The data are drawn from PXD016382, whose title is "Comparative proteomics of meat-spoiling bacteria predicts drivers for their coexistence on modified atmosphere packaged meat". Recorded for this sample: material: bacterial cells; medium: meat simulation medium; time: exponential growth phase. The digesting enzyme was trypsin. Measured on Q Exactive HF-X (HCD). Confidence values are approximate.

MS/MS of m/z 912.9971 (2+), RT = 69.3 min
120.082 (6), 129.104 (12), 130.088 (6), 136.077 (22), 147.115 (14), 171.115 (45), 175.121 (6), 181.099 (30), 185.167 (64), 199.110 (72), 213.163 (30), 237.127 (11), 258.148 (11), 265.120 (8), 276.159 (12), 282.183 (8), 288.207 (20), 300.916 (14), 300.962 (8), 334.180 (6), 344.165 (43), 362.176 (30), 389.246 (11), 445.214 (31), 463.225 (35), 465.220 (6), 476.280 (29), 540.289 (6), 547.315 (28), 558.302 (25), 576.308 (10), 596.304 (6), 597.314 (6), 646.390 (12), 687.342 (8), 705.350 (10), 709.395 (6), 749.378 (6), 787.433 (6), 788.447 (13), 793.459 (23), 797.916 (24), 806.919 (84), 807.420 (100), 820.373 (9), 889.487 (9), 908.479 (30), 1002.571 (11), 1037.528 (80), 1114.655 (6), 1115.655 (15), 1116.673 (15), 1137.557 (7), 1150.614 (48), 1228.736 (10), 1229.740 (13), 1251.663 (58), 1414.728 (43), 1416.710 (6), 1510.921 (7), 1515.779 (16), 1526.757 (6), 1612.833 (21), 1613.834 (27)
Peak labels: 147.115 y1; 276.159 y2; 389.246 y3; 476.280 y4; 547.315 y5; 646.390 y6; 793.459 y7; 908.479 y8; 1037.528 y9; 1150.614 y10; 1251.663 y11; 1414.728 y12; 1515.779 y13; 1612.833 y14; 806.919 y14^2; 213.163 b2; 129.104 y1-H2O; 130.088 y1-NH3; 258.148 y2-H2O; 797.916 y14-H2O^2; 185.167 a2; 171.115 internal VA; 181.099 internal PT-H2O; 199.110 internal PT; 237.127 internal TY-CO; 265.120 internal TY; 344.165 internal PTY-H2O; 362.176 internal PTY; 463.225 internal PTYT; 576.308 internal PTYTI; 120.082 imm F; 136.077 imm Y; 807.420 y14^2 iso1; 1613.834 y14 iso1
Possible sequences:
1. LVPTYTIEDFVASLEK (prob. 99%)
PTMs: none | Bond coverage: 14 of 15 | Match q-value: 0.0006 | Measured neutral mass: 1823.980 Da | Order not shown by the fragments: L1-V2